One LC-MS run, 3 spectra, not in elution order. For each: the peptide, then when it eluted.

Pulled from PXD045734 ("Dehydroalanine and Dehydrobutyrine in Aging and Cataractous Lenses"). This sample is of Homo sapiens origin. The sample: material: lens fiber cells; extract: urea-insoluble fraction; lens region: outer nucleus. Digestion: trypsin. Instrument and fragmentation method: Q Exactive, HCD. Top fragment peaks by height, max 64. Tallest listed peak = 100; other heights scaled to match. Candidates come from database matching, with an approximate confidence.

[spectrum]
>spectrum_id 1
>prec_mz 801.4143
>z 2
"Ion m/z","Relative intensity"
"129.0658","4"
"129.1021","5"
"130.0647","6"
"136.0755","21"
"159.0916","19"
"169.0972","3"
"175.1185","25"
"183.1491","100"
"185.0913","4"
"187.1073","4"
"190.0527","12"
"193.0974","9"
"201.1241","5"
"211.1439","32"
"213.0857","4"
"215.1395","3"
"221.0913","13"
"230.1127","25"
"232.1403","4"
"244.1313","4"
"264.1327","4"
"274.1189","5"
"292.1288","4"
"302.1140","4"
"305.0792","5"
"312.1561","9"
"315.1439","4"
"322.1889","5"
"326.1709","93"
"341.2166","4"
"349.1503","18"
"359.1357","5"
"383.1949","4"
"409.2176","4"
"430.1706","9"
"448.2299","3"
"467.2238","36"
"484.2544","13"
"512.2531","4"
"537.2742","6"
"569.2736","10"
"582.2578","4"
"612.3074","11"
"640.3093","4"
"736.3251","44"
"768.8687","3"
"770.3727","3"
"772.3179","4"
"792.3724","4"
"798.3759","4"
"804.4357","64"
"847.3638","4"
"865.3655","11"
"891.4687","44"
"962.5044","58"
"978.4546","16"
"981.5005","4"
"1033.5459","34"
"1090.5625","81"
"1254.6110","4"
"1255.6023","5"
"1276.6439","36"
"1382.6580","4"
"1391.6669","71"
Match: PIDWGAASPAVQSFR
Assignment confidence: 99%
Fragment annotation:
175.1185  y(1)
322.1889  y(2)
409.2176  y(3)
537.2742  y(4)
804.4357  y(7)
891.4687  y(8)
962.5044  y(9)
1033.5459  y(10)
1090.5625  y(11)
1276.6439  y(12)
1391.6669  y(13)
211.1439  b(2)
326.1709  b(3)
512.2531  b(4)
569.2736  b(5)
640.3093  b(6)
798.3759  b(8)
183.1491  a(2)
484.2544  a(4)
129.0658  int(GA)
169.0972  int(PA)
185.0913  int(SP)
230.1127  int(AAS)
274.1189  int(DW-CO)
302.1140  int(DW)
315.1439  int(WGA)
359.1357  int(DWG)
430.1706  int(DWGA)
159.0916  immonium W
RT (min): 49.1

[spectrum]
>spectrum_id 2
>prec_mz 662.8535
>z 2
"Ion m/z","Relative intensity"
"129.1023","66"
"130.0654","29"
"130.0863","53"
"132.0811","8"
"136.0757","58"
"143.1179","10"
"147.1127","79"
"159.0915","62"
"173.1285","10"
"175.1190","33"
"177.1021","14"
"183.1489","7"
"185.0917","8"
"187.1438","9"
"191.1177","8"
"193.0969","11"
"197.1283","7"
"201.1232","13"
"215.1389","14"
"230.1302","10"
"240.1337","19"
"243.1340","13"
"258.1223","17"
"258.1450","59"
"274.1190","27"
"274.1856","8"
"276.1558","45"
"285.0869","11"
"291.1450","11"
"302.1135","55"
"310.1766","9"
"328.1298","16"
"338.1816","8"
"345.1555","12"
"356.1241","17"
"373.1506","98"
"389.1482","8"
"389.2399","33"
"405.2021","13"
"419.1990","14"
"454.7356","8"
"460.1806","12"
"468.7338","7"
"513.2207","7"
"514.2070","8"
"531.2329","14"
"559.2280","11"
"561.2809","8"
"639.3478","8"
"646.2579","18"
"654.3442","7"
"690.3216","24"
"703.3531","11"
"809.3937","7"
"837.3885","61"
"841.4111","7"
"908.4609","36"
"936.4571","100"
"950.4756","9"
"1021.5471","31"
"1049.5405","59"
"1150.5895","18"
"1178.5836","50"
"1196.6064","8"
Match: AFRGEQ(deam)FVLEK
Assignment confidence: 98%
Fragment annotation:
147.1127  y(1)
276.1558  y(2)
389.2399  y(3)
950.4756  y(8)
561.2809  b(5)
690.3216  b(6)
837.3885  b(7)
419.1990  b(7)++
936.4571  b(8)
468.7338  b(8)++
1049.5405  b(9)
1178.5836  b(10)
129.1023  y(1)-H2O
130.0863  y(1)-NH3
258.1450  y(2)-H2O
191.1177  a(2)
809.3937  a(7)
908.4609  a(8)
1021.5471  a(9)
1150.5895  a(10)
215.1389  int(LE-CO)
243.1340  int(LE)
RT (min): 41.4

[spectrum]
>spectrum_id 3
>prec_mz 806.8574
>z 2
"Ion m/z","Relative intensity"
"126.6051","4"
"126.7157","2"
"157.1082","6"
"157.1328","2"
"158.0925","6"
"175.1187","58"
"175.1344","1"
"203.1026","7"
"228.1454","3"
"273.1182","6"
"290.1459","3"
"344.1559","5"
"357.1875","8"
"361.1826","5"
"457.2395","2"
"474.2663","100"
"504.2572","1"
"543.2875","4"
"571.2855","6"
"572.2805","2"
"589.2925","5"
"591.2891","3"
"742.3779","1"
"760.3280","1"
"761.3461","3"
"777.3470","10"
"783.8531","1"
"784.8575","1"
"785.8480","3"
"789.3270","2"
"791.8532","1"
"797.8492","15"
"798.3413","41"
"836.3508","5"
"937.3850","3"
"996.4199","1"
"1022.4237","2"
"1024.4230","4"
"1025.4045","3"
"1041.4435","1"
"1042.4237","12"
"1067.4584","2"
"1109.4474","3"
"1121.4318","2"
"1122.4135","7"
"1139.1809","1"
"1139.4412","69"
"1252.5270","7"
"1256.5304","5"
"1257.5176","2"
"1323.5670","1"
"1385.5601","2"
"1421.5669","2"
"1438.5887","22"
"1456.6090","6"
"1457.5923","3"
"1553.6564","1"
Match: RAEFSGEC(cam)SN(deam)LADR
Assignment confidence: 99%
Fragment annotation:
175.1187  y(1)
290.1459  y(2)
361.1826  y(3)
474.2663  y(4)
589.2925  y(5)
836.3508  y(7)
1022.4237  y(9)
1109.4474  y(10)
1256.5304  y(11)
1385.5601  y(12)
1456.6090  y(13)
228.1454  b(2)
357.1875  b(3)
504.2572  b(4)
591.2891  b(5)
777.3470  b(7)
937.3850  b(8)
1024.4230  b(9)
1139.4412  b(10)
1252.5270  b(11)
1323.5670  b(12)
1438.5887  b(13)
157.1082  y(1)-H2O
158.0925  y(1)-NH3
273.1182  y(2)-NH3
344.1559  y(3)-NH3
457.2395  y(4)-NH3
571.2855  y(5)-H2O
760.3280  b(7)-NH3
1121.4318  b(10)-H2O
1122.4135  b(10)-NH3
1421.5669  b(13)-NH3
996.4199  a(9)
797.8492  prec-H2O++
798.3413  prec-NH3++
RT (min): 31.2